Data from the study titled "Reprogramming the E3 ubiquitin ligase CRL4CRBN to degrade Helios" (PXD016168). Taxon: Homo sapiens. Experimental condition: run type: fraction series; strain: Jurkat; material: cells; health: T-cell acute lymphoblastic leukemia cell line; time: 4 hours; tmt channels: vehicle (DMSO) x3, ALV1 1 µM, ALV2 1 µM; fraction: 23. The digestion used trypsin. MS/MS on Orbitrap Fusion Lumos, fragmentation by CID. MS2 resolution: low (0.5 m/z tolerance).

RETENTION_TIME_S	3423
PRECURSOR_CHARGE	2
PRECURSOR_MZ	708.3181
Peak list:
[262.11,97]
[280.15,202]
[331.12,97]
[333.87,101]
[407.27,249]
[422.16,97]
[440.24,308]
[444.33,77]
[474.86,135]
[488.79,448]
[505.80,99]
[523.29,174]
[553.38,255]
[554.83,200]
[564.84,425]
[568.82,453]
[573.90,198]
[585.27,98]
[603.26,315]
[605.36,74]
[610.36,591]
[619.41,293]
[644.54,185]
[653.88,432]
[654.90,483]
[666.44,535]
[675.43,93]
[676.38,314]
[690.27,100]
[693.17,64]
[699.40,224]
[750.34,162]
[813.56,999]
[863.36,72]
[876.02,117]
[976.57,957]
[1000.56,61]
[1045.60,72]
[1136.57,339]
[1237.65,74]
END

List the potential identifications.
(+229.16)-EGHLFYC(+57.02)TC(+57.02) (prob. 0.99)

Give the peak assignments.
262.11 y2-H2O | 280.15 y2 | 333.87 b4²⁺ | 407.27 b5²⁺ | 422.16 y3-H2O | 440.24 y3 | 488.79 b6²⁺ | 553.38 b3 | 568.82 b7²⁺ | 585.27 y4-H2O | 603.26 y4 | 619.41 b8²⁺ | 666.44 b4 | 699.40 precursor-H2O²⁺ | 750.34 y5 | 813.56 b5 | 863.36 y6 | 976.57 b6 | 1000.56 y7 | 1136.57 b7 | 1237.65 b8